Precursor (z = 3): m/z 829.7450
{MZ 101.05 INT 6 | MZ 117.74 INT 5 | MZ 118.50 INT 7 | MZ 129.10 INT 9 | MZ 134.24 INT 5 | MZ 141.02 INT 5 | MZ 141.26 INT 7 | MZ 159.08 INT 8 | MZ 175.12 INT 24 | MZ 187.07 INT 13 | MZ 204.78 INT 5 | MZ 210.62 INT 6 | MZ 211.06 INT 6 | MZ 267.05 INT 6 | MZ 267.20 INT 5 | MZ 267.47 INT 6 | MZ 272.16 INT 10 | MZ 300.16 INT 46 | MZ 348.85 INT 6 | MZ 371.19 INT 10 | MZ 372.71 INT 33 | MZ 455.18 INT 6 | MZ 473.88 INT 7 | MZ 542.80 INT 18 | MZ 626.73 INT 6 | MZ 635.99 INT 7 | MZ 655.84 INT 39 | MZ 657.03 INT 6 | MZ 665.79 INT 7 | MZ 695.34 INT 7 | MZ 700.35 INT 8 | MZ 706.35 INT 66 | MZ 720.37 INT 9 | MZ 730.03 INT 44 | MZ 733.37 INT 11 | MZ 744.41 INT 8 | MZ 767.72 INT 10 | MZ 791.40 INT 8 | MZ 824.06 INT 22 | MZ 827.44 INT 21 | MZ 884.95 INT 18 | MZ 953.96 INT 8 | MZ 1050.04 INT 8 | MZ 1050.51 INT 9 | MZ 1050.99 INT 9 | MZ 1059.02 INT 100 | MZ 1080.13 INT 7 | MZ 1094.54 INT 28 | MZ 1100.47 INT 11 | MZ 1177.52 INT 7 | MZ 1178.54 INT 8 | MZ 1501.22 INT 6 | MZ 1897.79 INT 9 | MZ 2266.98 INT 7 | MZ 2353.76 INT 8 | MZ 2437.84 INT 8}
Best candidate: DAIAPNHDTLEPEKPDLENGRR (confident, 99%)
Chemical formula: C104H167N33O38 | Calculated mass: 2486.2150 Da | Error: -0.7 ppm | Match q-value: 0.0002 | Protein: non-specific serine/threonine protein kinase (AXG93_723s1140, A0A176VD17) | Location: 10-31 | Observed mass: 2486.213 Da
Fragment annotation: y1 (175.12), y6 (744.41), y6^2+ (372.71), y9^2+ (542.80), y11^2+ (655.84), y12^2+ (720.37), y14^2+ (827.44), y15^2+ (884.95), y18^2+ (1059.02), y19^2+ (1094.54), y19^3+ (730.03), y21^3+ (791.40), b2 (187.07), b3 (300.16), b4 (371.19), b19^2+ (1050.51), a2 (159.08), a3 (272.16), parent-NH3^3+ (824.06)

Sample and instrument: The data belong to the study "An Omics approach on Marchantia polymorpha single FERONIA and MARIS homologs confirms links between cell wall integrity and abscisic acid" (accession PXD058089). The sample comes from Marchantia polymorpha. Conditions of this sample: run type: fraction series; material: thallus with rhizoids; pooled conditions: Tak-1, Tak-2, Mpfer-1, Mpmri-1; extract: strong cation exchange fractionation; fraction: SCX fraction 8. The protease used was trypsin. The instrument in this experiment was Q Exactive Plus; ions were fragmented by HCD.